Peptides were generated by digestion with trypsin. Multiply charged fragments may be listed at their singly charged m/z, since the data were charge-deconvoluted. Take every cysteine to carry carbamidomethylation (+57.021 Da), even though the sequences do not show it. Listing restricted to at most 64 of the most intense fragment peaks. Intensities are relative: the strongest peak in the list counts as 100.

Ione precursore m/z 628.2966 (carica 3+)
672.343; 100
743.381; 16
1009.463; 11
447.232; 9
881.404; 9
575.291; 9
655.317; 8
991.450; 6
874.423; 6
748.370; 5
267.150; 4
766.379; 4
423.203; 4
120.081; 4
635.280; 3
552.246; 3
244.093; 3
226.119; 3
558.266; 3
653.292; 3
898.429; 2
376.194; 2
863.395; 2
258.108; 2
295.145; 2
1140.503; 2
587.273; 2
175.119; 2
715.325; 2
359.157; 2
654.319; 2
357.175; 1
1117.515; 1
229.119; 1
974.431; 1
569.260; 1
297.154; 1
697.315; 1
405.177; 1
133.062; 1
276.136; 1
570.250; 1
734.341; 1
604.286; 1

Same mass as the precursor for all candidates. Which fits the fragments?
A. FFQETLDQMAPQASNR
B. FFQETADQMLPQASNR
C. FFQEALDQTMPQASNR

A
Counting the matched b and y ions gives 16 for A, 9 for B and 8 for C.

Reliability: 99%
Peak assignments:
ion	m/z
y1	175.119
y3	376.194
y4	447.232
y5	575.291
y6	672.343
y7	743.381
y8	874.423
y10	1117.515
b2	295.145
b3	423.203
b4	552.246
b5	653.292
b6	766.379
b7	881.404
b8	1009.463
b9	1140.503
y5-NH3	558.266
y6-NH3	655.317
b5-H2O	635.280
b6-H2O	748.370
b7-H2O	863.395
b8-H2O	991.450
a2	267.150
PQ internal	226.119
LD internal	229.119
DQ internal	244.093
QE internal	258.108
FQ internal	276.136
APQ internal	297.154
LDQ internal	357.175
QET internal	359.157
FQE internal	405.177
immonium F	120.081